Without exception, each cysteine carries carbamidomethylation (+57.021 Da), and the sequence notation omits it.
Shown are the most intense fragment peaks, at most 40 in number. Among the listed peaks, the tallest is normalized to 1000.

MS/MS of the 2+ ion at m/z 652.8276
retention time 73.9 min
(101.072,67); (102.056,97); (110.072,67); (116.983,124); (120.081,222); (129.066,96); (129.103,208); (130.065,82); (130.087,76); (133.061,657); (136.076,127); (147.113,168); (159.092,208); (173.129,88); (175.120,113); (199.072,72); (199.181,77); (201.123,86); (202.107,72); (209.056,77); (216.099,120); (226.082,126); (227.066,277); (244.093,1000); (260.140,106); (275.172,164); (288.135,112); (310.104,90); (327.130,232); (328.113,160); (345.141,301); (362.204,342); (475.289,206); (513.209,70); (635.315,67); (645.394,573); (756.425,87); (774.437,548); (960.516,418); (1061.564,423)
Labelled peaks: y1 at 147.11, y3 at 275.17, y4 at 362.20, y5 at 475.29, y7 at 645.39, y8 at 774.44, y9 at 960.52, y10 at 1061.56, b2 at 244.09, b3 at 345.14, y1-H2O at 129.10, y1-NH3 at 130.09, y2-NH3 at 201.12, y8-H2O at 756.43, b2-H2O at 226.08, b2-NH3 at 227.07, b3-H2O at 327.13, b3-NH3 at 328.11, b4-H2O at 513.21, a2 at 216.10, GA internal at 129.07, TW-CO internal at 260.14, TW internal at 288.14, imm Q at 101.07, imm E at 102.06, imm W at 159.09
Proposed peptide: DQTWEGLLSGAK
Assignment confidence: firm, 99%
Not ruled out: none in contention
Modified residues: none
Molecular formula: C57H89N15O20
Mass error: -0.1 ppm
Intensity explained: 76%
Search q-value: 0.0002
Protein match: N/a (Copine, D7FXN0)

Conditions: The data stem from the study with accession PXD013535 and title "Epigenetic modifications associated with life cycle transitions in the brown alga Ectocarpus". Taxonomy: Ectocarpus siliculosus. The enzyme used for digestion was trypsin. Measured on Q Exactive HF-X (HCD).